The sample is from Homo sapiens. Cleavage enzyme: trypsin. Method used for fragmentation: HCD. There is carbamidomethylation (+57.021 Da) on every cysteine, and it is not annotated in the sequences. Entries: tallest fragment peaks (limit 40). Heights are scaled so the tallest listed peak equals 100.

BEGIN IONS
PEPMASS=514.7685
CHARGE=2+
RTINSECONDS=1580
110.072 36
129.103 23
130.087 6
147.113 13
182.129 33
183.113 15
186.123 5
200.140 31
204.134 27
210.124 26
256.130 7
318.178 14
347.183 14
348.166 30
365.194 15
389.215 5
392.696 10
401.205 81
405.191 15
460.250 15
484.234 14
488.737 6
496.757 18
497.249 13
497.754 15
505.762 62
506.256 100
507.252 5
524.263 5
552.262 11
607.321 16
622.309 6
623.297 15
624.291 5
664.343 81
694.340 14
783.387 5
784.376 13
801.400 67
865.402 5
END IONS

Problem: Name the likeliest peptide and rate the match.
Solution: QVHGFAANGK [0.99]

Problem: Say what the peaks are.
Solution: 110.072 [imm H], 129.103 [y1-18], 130.087 [y1-17], 147.113 [y1], 186.123 [y2-18], 200.140 [a2], 204.134 [y2], 210.124 [b2-18], 318.178 [y3], 347.183 [b3-18], 348.166 [b3-17], 365.194 [b3], 389.215 [y4], 401.205 [y8^2], 405.191 [b4-17], 460.250 [y5], 505.762 [p-18^2], 506.256 [p-17^2], 552.262 [b5-17], 607.321 [y6], 622.309 [b6-18], 623.297 [b6-17], 664.343 [y7], 784.376 [y8-17], 801.400 [y8], 865.402 [b9-17]

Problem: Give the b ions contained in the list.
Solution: b3.

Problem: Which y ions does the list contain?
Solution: y1, y2, y3, y4, y5, y6, y7 and y8.

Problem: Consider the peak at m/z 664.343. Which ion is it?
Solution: Ion y7 is the peak at m/z 664.343: the last 7 residues (GFAANGK), charge 1+.